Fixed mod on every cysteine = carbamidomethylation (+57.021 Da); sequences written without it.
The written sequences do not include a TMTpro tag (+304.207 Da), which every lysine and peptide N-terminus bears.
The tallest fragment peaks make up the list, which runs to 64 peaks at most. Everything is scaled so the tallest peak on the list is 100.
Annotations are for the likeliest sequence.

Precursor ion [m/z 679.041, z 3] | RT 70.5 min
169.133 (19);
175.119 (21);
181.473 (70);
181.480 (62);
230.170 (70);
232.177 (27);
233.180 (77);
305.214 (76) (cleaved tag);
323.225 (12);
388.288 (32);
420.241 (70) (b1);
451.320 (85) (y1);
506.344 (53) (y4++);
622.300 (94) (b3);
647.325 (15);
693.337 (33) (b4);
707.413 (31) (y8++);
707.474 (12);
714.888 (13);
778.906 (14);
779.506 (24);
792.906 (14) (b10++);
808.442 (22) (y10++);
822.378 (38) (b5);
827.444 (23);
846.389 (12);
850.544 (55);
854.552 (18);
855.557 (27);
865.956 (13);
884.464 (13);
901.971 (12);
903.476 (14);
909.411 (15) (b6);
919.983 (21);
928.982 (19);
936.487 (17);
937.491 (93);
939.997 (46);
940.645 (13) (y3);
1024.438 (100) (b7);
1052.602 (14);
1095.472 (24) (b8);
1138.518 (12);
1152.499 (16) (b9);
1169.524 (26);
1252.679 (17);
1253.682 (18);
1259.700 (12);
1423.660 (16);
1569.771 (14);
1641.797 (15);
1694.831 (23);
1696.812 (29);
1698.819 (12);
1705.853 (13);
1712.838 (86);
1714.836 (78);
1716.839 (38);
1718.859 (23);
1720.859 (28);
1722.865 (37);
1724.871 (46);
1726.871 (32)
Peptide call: DSDAESDAGKK 99%
Modifications: only the fixed ones | Cleavages seen: 9 of 10 | Observed mass: 2034.101 Da

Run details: Species listed for the study: Homo sapiens and Mus musculus. Sample details: run type: fraction series; material: hippocampus; tmt channels: wild type and Crbn knockout mice (4 each); fraction: 10. Protein cleavage by trypsin. Instrument used: Orbitrap Eclipse. Fragmentation used: HCD.